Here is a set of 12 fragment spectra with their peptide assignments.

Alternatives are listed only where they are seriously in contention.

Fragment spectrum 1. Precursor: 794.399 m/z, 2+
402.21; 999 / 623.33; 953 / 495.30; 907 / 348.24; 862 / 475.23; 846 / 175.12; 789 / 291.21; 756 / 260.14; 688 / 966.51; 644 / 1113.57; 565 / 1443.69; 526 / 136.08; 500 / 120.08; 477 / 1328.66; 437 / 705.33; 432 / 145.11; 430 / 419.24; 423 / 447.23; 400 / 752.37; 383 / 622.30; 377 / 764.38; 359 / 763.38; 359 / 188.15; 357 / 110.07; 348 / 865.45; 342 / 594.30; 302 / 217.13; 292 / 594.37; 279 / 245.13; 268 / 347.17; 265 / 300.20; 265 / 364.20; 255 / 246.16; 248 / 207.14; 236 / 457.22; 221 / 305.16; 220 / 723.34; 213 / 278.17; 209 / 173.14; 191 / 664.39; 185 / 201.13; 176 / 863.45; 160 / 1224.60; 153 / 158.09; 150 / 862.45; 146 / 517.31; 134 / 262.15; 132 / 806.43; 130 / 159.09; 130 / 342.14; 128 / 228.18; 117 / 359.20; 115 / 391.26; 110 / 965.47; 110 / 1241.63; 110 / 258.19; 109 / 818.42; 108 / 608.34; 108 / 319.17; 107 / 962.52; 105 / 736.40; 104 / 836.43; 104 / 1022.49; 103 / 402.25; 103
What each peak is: y1 +R at 175.12, y3 +PF at 419.24, y5 +GF at 623.33, y6 +E at 752.37, y7 +L at 865.45, y8 +T at 966.51, y9 +F at 1113.57, y10 +Q at 1241.63, y11 +S at 1328.66, b1 +[+144.1021]-D at 260.14, b2 +S at 347.17, b3 +Q at 475.23, b4 +F at 622.30, b5 +T at 723.34, b6 +L at 836.43, b7 +E at 965.47, b8 +G at 1022.49, y1-NH3 at 158.09, y2-NH3 at 305.16, y3-NH3 at 402.21, y10-NH3 at 1224.60, b3-H2O at 457.22, b5-H2O at 705.33, b6-H2O at 818.42, a2 at 319.17, a3 at 447.23, a4 at 594.30, FP-CO internal at 217.13, FP internal at 245.13, immonium F at 120.08, tag ion at 145.11
Matches:
1. [+144.1021]-DSQFTLEGFPFR, probability 99%
Explained intensity: 57% | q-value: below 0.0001 | Species: Mus musculus | Neutral mass: 1586.783 Da

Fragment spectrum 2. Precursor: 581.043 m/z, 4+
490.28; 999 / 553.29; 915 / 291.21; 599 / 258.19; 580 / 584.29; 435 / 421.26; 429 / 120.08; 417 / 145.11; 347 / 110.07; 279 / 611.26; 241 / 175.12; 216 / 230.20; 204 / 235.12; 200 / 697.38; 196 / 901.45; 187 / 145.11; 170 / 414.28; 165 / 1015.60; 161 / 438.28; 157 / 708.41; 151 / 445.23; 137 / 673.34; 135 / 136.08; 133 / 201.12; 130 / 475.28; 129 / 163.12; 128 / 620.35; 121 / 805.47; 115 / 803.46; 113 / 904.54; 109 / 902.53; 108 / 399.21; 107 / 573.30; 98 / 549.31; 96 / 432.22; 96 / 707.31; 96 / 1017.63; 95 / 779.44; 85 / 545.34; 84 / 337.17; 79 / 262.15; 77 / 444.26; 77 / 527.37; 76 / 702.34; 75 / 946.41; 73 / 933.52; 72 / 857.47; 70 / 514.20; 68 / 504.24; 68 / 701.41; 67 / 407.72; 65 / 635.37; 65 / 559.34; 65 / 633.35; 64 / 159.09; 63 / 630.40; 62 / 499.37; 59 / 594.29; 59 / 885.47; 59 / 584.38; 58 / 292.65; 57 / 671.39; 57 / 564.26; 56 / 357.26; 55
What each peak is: y1 +R at 175.12, y2 +S at 262.15, y3 +H at 399.21, y5 +GQ at 584.29, y5²⁺ at 292.65, y6 +L at 697.38, b2 +[+144.1021]-YH at 445.23, b4 +ID at 673.34, b4²⁺ at 337.17, b6 +LD at 901.45, y12-NH3²⁺ at 702.34, HFND internal at 514.20, PHFND internal at 611.26, immonium H at 110.07, immonium F at 120.08, immonium Y at 136.08, tag ion at 145.11
Matches:
1. [+144.1021]-YHIDLDPHFNDILGQHSR, probability 90%
Explained intensity: 29% | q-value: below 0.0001 | Neutral mass: 2320.143 Da

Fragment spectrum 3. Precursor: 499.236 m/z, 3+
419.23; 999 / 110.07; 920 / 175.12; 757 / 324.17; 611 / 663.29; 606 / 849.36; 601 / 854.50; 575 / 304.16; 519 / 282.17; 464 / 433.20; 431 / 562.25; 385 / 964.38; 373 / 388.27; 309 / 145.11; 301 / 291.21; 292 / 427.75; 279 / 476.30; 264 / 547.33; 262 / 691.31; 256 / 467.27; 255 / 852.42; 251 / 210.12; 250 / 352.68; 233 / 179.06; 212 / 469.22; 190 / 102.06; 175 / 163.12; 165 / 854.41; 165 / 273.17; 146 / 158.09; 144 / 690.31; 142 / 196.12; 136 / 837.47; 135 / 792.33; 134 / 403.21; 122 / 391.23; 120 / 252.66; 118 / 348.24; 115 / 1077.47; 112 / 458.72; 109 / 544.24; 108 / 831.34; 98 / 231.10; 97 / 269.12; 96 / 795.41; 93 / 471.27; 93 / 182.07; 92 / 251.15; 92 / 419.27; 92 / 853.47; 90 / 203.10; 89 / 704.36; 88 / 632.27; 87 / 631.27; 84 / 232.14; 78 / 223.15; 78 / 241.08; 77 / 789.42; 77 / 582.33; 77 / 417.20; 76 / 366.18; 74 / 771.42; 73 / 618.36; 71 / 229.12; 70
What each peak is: y1 +R at 175.12, y2 +E at 304.16, y3 +E at 433.20, y4 +E at 562.25, y5 +T at 663.29, y6 +E at 792.33, y7 +G at 849.36, y8 +D at 964.38, y9 +L at 1077.47, b1 +[+144.1021]-H at 282.17, b2 +H at 419.23, b2²⁺ at 210.12, b4²⁺ +LD at 324.17, b5 +G at 704.36, b5²⁺ at 352.68, b6²⁺ +E at 417.20, y1-NH3 at 158.09, y4-H2O at 544.24, y7-H2O at 831.34, b7-H2O²⁺ at 458.72, a2 at 391.23, ET-CO internal at 203.10, HL-CO internal at 223.15, LD internal at 229.12, ET internal at 231.10, HL internal at 251.15, HLD internal at 366.18, immonium E at 102.06, immonium H at 110.07, tag ion at 145.11
Matches:
1. [+144.1021]-HHLDGETEEER, probability 99%
Explained intensity: 62% | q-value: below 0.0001 | Species: Mus musculus | Neutral mass: 1494.686 Da

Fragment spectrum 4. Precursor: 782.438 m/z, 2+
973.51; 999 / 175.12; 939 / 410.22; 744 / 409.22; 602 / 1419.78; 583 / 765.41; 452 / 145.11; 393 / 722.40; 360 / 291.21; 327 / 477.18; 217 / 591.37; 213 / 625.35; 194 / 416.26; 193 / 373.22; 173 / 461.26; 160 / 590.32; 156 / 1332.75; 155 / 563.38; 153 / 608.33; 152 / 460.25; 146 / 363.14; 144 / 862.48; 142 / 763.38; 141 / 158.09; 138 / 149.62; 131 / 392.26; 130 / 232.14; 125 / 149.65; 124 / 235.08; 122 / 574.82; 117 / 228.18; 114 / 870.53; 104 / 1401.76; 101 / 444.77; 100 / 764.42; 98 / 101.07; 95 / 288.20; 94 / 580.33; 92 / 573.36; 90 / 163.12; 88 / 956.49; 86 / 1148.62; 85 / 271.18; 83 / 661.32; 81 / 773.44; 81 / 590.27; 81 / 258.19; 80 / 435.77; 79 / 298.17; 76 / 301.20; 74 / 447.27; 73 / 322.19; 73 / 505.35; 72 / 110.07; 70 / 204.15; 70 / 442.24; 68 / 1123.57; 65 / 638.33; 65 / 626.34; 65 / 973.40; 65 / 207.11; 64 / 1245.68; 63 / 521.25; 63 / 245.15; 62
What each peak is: y1 +R at 175.12, y2 +L at 288.20, y3 +Q at 416.26, y6 +SME at 763.38, y8 +PL at 973.51, y10 +SK[+144.1021] at 1332.75, b1 +[+144.1021]-S at 232.14, b3 +SK[+144.1021] at 591.37, b6²⁺ +PLS at 444.77, b8 +ME at 1148.62, b8²⁺ at 574.82, y1-NH3 at 158.09, y2-NH3 at 271.18, y8-NH3 at 956.49, b3-H2O at 573.36, b6-H2O at 870.53, b6-H2O²⁺ at 435.77, a1 at 204.15, a3 at 563.38, parent-H2O²⁺ at 773.44, PLS internal at 298.17, immonium Q at 101.07, tag ion at 145.11
Matches:
1. [+144.1021]-SSK[+144.1021]PLSMEQLR, probability 99%
Explained intensity: 41% | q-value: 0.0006 | Species: Mus musculus | Neutral mass: 1562.861 Da

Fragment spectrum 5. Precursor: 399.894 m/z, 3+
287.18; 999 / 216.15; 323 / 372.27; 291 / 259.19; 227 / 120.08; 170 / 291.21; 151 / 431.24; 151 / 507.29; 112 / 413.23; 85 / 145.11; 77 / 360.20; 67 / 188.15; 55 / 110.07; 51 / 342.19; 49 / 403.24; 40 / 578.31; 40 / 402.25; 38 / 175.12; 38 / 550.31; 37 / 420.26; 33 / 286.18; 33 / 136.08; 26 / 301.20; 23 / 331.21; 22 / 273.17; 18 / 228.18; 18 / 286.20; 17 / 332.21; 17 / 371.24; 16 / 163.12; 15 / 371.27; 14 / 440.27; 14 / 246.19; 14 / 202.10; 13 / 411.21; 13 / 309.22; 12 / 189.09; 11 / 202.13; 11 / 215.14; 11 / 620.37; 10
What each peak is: y1 +K[+144.1021] at 291.21, y2 +E at 420.26, y3 +S at 507.29, y4 +I at 620.37, b1 +[+144.1021]-G at 202.13, b2 +A at 273.17, b3 +S at 360.20, b4 +A at 431.24, b5 +F at 578.31, y2-H2O at 402.25, b3-H2O at 342.19, b4-H2O at 413.23, a3 at 332.21, a4 at 403.24, a5 at 550.31, immonium F at 120.08, tag ion at 145.11
Matches:
1. [+144.1021]-GASAFISEK[+144.1021], probability 99%
Explained intensity: 33% | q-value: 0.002 | Species: Mus musculus | Neutral mass: 1196.660 Da

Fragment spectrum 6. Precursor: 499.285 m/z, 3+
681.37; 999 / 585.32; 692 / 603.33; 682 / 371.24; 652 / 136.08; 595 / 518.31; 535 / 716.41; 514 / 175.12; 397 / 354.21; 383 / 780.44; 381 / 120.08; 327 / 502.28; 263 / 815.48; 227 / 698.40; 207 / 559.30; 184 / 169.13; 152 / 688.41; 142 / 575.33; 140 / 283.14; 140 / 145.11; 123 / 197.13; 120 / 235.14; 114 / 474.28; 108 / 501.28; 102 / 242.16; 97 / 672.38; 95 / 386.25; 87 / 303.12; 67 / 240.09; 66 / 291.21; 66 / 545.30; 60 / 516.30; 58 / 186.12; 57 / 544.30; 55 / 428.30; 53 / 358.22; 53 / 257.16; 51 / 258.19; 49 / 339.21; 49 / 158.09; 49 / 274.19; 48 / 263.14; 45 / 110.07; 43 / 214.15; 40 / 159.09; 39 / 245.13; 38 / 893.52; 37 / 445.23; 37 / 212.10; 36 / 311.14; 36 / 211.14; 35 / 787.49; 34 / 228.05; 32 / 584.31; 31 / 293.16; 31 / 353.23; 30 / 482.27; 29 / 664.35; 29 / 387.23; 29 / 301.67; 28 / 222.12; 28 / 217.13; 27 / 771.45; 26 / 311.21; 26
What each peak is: y1 +R at 175.12, y2 +V at 274.19, y3 +P at 371.24, y3²⁺ at 186.12, y4 +F at 518.31, y5 +Y at 681.37, y6 +V at 780.44, y7 +I at 893.52, b1 +[+144.1021]-P at 242.16, b2 +P at 339.21, b3 +Y at 502.28, b4 +T at 603.33, b5 +I at 716.41, b6 +V at 815.48, y1-NH3 at 158.09, y2-NH3 at 257.16, y3-H2O at 353.23, y3-NH3 at 354.21, y4-NH3 at 501.28, y5-NH3 at 664.35, b4-H2O at 585.32, b5-H2O at 698.40, a3 at 474.28, a4 at 575.33, a5 at 688.41, a6 at 787.49, PV-CO internal at 169.13, PV internal at 197.13, FP-CO internal at 217.13, VY-CO internal at 235.14, FP internal at 245.13, VY internal at 263.14, YF-CO internal at 283.14, YF internal at 311.14, immonium F at 120.08, immonium Y at 136.08, tag ion at 145.11
Matches:
1. [+144.1021]-PPYTIVYFPVR, probability 99%
Explained intensity: 86% | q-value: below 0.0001 | Species: Mus musculus | Neutral mass: 1494.833 Da

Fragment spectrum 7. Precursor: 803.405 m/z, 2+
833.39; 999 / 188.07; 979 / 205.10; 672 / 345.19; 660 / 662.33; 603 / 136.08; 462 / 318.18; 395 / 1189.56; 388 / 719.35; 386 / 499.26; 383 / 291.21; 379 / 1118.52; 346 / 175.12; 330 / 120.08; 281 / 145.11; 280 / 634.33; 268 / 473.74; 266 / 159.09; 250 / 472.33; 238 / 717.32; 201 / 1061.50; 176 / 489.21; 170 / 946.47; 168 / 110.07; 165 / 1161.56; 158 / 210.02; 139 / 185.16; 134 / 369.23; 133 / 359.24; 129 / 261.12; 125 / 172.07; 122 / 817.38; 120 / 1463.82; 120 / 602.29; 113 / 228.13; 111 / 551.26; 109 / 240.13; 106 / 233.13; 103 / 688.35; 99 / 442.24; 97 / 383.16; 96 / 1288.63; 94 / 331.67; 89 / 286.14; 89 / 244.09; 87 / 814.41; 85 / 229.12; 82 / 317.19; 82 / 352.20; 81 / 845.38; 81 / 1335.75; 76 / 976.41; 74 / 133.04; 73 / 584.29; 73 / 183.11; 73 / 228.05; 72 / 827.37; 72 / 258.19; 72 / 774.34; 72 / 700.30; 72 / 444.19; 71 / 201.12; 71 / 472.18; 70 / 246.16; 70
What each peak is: y1 +W at 205.10, y2 +L at 318.18, b2 +[+144.1021]-AE at 345.19, b3 +P at 442.24, b4 +G at 499.26, b5 +Y at 662.33, b6 +G at 719.35, b7 +N at 833.39, b8 +L at 946.47, b9 +D at 1061.50, b10 +G at 1118.52, b11 +A at 1189.56, b12 +V at 1288.63, a2 at 317.19, a5 at 634.33, a11 at 1161.56, GN internal at 172.07, LD-CO internal at 201.12, NL internal at 228.13, LD internal at 229.12, DGA internal at 244.09, LDG internal at 286.14, PGYGN internal at 489.21, PGYGNL internal at 602.29, immonium Y at 136.08, immonium W at 159.09, tag ion at 145.11
Matches:
1. [+144.1021]-AEPGYGNLDGAVLW, probability 99%
Explained intensity: 58% | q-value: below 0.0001 | Species: Mus musculus | Neutral mass: 1604.795 Da

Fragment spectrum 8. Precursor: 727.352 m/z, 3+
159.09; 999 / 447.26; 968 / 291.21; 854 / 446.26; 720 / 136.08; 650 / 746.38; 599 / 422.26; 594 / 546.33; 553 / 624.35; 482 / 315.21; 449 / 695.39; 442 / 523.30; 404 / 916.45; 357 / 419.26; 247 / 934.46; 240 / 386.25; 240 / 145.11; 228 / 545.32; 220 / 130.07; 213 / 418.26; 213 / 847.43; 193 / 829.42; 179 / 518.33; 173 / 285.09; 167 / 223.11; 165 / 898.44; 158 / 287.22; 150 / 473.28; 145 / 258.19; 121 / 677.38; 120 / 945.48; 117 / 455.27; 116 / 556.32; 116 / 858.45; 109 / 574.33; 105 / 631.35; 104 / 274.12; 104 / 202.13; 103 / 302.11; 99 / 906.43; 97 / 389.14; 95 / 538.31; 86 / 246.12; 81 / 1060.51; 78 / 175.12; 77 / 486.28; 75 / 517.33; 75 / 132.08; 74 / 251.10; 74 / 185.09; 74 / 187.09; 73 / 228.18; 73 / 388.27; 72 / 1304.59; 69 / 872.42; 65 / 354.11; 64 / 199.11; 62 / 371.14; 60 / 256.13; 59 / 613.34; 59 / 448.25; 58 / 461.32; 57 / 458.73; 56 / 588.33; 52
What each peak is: y1 +K[+144.1021] at 291.21, y2 +M at 422.26, y3 +T at 523.30, y4 +T at 624.35, y5 +A at 695.39, y6 +Y at 858.45, y7 +S at 945.48, y8 +D at 1060.51, b1 +[+144.1021]-L at 258.19, b2 +Q at 386.25, b3 +S at 473.28, b4 +T at 574.33, b5 +G at 631.35, b6 +D at 746.38, b7 +T at 847.43, b8 +S at 934.46, y5-H2O at 677.38, b3-H2O at 455.27, b4-H2O at 556.32, b5-H2O at 613.34, b7-H2O at 829.42, b8-H2O at 916.45, b11-H2O at 1304.59, SY-CO internal at 223.11, SW-CO internal at 246.12, SY internal at 251.10, SW internal at 274.12, WD internal at 302.11, SWD-H2O internal at 371.14, SWD internal at 389.14, immonium Y at 136.08, immonium W at 159.09, tag ion at 145.11
Matches:
1. [+144.1021]-LQSTGDTSWDSYATTMK[+144.1021], probability 99%
Explained intensity: 60% | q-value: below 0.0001 | Species: Mus musculus | Neutral mass: 2179.034 Da

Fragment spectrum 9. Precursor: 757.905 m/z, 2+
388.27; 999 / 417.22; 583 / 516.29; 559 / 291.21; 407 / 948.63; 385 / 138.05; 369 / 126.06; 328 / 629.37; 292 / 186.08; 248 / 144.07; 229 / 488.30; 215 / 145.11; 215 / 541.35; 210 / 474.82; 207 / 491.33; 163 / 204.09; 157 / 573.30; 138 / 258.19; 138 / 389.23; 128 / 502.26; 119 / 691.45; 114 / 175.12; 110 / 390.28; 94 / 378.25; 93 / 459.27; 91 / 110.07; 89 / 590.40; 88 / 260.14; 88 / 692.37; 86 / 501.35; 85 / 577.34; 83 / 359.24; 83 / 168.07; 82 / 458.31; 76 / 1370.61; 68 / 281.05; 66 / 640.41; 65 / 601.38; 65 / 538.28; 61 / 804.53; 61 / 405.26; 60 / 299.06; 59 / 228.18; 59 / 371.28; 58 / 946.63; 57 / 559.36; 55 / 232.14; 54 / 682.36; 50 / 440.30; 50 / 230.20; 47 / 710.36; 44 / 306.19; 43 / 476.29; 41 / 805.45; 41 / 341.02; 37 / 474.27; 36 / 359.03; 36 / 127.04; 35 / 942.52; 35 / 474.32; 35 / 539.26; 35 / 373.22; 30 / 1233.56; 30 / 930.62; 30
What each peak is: y1 +K[+144.1021] at 291.21, y2 +N at 405.26, y3 +A at 476.29, y4 +T at 577.34, y5 +D at 692.37, y6 +I at 805.45, y7 +H at 942.52, b1 +[+144.1021]-D at 260.14, b2 +L at 373.22, b3 +E at 502.26, b4 +A at 573.30, b5 +H at 710.36, y3-NH3 at 459.27, a1 at 232.14, a3 at 474.27, a5 at 682.36, immonium H at 110.07, tag ion at 145.11
Matches:
1. [+144.1021]-DLEAHIDTANK[+144.1021], probability 99%
Explained intensity: 19% | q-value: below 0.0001 | Species: Mus musculus | Neutral mass: 1513.795 Da

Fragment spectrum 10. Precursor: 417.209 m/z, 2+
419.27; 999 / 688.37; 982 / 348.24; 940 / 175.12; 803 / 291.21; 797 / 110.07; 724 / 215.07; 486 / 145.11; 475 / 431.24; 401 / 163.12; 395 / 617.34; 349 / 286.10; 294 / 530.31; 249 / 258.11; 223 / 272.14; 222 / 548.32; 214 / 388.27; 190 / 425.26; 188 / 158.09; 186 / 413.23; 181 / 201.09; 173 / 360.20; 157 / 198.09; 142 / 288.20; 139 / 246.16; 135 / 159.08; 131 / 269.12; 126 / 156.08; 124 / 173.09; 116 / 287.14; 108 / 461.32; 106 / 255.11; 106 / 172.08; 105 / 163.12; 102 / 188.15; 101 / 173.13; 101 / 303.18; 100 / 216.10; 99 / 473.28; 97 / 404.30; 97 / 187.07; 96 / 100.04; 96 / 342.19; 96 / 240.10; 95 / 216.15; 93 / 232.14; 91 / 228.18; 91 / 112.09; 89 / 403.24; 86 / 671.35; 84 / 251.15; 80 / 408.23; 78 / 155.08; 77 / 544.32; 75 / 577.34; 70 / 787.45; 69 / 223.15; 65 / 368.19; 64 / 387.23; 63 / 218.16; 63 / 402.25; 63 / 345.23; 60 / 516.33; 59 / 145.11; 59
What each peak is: y1 +K[+144.1021] at 291.21, y2 +G at 348.24, y3 +A at 419.27, y4 +E at 548.32, b1 +[+42.0106]-G at 100.04, b2 +D at 215.07, b3 +A at 286.10, y3-NH3 at 402.25, y4-H2O at 530.31, a2 at 187.07, a3 at 258.11, tag ion at 145.11
Matches:
1. [+42.0106]-GDAEAGK[+144.1021], probability 99%
Explained intensity: 36% | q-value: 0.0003 | Species: Mus musculus | Neutral mass: 832.403 Da

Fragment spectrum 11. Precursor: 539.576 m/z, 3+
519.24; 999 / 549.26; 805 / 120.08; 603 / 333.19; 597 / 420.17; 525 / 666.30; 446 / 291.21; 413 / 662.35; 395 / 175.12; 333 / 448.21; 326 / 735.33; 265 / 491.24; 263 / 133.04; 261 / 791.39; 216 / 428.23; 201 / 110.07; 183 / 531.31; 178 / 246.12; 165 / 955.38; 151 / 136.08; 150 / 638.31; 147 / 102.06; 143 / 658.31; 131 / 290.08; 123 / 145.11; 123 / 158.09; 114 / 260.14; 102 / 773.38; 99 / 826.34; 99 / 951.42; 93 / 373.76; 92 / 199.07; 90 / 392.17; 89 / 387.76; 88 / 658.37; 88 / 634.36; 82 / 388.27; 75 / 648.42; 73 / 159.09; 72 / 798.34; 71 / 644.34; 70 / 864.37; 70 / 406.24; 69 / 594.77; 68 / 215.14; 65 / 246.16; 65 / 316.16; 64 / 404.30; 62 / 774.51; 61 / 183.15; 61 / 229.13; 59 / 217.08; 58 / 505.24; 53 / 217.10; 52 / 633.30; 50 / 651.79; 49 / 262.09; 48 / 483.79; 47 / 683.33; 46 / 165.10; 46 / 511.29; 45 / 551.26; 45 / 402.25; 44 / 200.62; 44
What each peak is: y1 +R at 175.12, y2 +A at 246.16, y3 +S at 333.19, y4 +D at 448.21, y5 +T at 549.26, y6 +L at 662.35, y7 +E at 791.39, y8 +C[+57.0215] at 951.42, b1 +[+144.1021]-D at 260.14, b2 +C[+57.0215] at 420.17, b3 +V at 519.24, b4 +F at 666.30, b5 +C[+57.0215] at 826.34, b6 +E at 955.38, y1-NH3 at 158.09, y2-NH3 at 229.13, y3-NH3 at 316.16, y6-H2O at 644.34, y7-H2O at 773.38, a2 at 392.17, a3 at 491.24, a4 at 638.31, a5 at 798.34, TD-H2O internal at 199.07, LT internal at 215.14, TD internal at 217.08, C[+57.0215]E-CO internal at 262.09, C[+57.0215]E internal at 290.08, immonium E at 102.06, immonium F at 120.08, immonium C(cam) at 133.04, tag ion at 145.11
Matches:
1. [+144.1021]-DC[+57.0215]VFC[+57.0215]ELTDSAR, probability 99%
Explained intensity: 71% | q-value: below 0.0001 | Species: Mus musculus | Neutral mass: 1615.706 Da

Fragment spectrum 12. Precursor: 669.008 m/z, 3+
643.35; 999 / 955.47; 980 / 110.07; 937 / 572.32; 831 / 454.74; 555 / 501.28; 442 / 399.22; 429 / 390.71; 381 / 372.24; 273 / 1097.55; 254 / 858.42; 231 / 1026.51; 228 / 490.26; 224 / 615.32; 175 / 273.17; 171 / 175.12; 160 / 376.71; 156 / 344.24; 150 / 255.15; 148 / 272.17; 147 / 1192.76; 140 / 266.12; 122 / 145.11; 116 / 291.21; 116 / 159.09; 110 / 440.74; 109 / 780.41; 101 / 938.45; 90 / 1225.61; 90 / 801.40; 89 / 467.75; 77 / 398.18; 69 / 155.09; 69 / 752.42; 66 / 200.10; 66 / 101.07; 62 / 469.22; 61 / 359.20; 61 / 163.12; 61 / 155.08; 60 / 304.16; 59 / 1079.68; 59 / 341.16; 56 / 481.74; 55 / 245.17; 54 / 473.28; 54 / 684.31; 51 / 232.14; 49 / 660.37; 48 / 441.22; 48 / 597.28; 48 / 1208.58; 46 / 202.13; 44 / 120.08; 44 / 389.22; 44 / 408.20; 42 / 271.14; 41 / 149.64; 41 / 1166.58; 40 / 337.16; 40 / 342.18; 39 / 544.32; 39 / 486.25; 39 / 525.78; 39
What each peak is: y1 +R at 175.12, y2 +P at 272.17, y3 +S at 359.20, y6 +GAQ at 615.32, y7 +W at 801.40, y8 +G at 858.42, y9 +P at 955.47, y10 +A at 1026.51, y11 +A at 1097.55, y12 +Q at 1225.61, b1 +[+144.1021]-G at 202.13, b2 +A at 273.17, b3 +V at 372.24, b4 +E at 501.28, b5 +A at 572.32, b6 +A at 643.35, b7 +H at 780.41, b7²⁺ at 390.71, b8²⁺ +Q at 454.74, b9²⁺ +A at 490.26, b10²⁺ +A at 525.78, y2-NH3 at 255.15, y3-NH3 at 342.18, y5-NH3²⁺ at 271.14, y9-NH3 at 938.45, y12-NH3 at 1208.58, b9-NH3²⁺ at 481.74, a2 at 245.17, a3 at 344.24, a4 at 473.28, a5 at 544.32, a7 at 752.42, PG internal at 155.08, QA internal at 200.10, HQ internal at 266.12, AHQ internal at 337.16, PGW internal at 341.16, PGWG internal at 398.18, AAHQ internal at 408.20, PGWGA internal at 469.22, PGWGAQ internal at 597.28, immonium Q at 101.07, immonium H at 110.07, immonium W at 159.09, tag ion at 145.11
Matches:
1. [+144.1021]-GAVEAAHQAAPGWGAQSPR, probability 99%
Explained intensity: 84% | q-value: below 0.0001 | Species: Mus musculus | Neutral mass: 2004.002 Da

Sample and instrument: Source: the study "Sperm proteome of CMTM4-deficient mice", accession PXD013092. The sample is from Mus musculus. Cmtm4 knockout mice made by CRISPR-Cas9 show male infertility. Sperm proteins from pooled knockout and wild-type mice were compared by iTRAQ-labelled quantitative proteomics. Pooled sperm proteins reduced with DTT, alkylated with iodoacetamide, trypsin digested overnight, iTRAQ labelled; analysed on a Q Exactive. Sample conditions: material: sperm; itraq mix: Cmtm4 knockout and wild type. Proteins were cut into peptides with trypsin. MS/MS acquired on Q Exactive.